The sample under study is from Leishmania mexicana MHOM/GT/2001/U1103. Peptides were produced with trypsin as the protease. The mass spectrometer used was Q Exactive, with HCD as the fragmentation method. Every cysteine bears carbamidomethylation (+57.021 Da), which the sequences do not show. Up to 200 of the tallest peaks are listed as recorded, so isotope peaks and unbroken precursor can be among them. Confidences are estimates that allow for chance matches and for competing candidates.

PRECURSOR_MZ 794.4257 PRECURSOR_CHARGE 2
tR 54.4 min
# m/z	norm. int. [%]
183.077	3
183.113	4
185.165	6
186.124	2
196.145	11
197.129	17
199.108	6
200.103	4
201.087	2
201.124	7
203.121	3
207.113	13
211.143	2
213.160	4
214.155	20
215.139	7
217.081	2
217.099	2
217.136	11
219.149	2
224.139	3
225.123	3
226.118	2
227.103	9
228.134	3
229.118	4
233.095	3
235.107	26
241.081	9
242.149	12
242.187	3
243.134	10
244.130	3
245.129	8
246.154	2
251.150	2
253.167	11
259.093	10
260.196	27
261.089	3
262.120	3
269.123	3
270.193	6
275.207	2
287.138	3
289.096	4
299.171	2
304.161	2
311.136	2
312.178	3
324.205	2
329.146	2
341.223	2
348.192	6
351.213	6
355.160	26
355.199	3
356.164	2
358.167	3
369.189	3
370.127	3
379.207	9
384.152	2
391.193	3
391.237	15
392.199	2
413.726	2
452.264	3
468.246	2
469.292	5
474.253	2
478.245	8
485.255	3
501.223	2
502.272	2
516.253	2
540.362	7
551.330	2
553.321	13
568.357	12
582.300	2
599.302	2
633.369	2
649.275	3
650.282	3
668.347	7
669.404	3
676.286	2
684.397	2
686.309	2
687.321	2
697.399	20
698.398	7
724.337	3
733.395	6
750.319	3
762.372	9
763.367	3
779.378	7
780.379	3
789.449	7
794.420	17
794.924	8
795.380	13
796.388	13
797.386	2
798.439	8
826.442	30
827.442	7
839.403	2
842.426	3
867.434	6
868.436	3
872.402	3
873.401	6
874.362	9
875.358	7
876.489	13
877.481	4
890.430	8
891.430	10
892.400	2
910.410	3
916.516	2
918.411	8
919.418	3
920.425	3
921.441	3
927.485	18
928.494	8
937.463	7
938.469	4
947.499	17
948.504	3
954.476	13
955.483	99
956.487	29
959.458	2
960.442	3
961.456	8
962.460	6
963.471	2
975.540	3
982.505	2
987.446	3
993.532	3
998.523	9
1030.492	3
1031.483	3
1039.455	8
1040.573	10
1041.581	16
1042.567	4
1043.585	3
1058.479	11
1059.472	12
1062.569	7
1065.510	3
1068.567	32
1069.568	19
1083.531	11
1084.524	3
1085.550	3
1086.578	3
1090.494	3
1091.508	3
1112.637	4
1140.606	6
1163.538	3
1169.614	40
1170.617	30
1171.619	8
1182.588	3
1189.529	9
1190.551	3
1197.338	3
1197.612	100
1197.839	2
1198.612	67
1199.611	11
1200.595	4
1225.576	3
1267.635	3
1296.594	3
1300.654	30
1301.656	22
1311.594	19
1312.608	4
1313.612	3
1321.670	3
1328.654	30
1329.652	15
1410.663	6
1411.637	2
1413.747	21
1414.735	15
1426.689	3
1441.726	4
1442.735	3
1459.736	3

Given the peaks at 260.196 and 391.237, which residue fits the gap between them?
Gap 131.041: methionine (M), residue mass 131.040.

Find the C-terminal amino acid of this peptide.
Residue: lysine (K).

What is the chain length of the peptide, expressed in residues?
13 amino acid residues.

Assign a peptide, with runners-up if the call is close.
1. LRAQVEEELEMLK (prob. 99%)

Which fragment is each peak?
1197.612	b10
955.483	b8
1198.612	b10+i
1169.614	a10
1068.567	b9
1170.617	a10+i
826.442	b7
1328.654	b11
1300.654	y11-18
956.487	b8+i
260.196	y2
1301.656	y11-18+i
1413.747	a12
697.399	b6
1069.568	b9+i
927.485	a8
794.420	p^2
1329.652	b11+i
391.237	y3
568.357	b5
1199.611	b10+2i
253.167	b2-17
1040.573	a9
928.494	a8+i
794.924	p^2+i
1171.619	a10+2i
478.245	b8^2
698.398	b6+i
827.442	b7+i
540.362	a5
270.193	b2
469.292	b4
1441.726	b12
242.187	y2-18
1442.735	b12+i
669.404	a6
452.264	b4-17
413.726	b7^2
633.369	y5
299.171	AQV internal
502.272	y4-18
551.330	b5-17
324.205	b3-17